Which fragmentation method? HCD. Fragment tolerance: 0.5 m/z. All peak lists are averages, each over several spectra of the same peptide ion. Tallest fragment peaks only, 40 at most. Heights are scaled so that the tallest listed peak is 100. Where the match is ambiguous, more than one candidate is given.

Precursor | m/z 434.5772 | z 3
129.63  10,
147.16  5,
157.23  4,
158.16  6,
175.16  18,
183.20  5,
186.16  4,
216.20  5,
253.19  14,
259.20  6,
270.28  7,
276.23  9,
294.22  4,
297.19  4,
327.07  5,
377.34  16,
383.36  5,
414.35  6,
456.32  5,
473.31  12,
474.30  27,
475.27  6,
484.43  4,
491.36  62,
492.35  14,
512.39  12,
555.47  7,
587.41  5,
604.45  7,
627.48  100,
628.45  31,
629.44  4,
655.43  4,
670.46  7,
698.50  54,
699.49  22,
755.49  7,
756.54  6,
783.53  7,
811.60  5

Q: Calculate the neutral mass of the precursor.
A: Applying (m/z − 1.00728) × 3 yields 1300.710 Da.

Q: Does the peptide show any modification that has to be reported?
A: No modification to report.

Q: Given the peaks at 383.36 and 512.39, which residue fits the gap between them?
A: Delta = 129.03; match: glutamate (E) (residue mass 129.04).

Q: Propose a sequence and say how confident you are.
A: LRIEDALNTTR
Confidence: confident, 99%

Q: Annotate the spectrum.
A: 157.23 [y1-H2O+] | 158.16 [y1-NH3+] | 175.16 [y1+] | 253.19 [b2-NH3+] | 259.20 [y2-NH3+] | 270.28 [b2+] | 276.23 [y2+] | 377.34 [y3+] | 383.36 [b3+] | 473.31 [y4-H2O+] | 474.30 [y4-NH3+] | 475.27 [y4-NH3+ M+1] | 484.43 [a4+] | 491.36 [y4+] | 492.35 [y4+ M+1] | 512.39 [b4+] | 587.41 [y5-NH3+] | 604.45 [y5+] | 627.48 [b5+] | 628.45 [b5+ M+1] | 698.50 [b6+] | 699.49 [b6+ M+1] | 811.60 [b7+]

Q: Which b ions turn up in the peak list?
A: b2, b3, b4, b5, b6 and b7.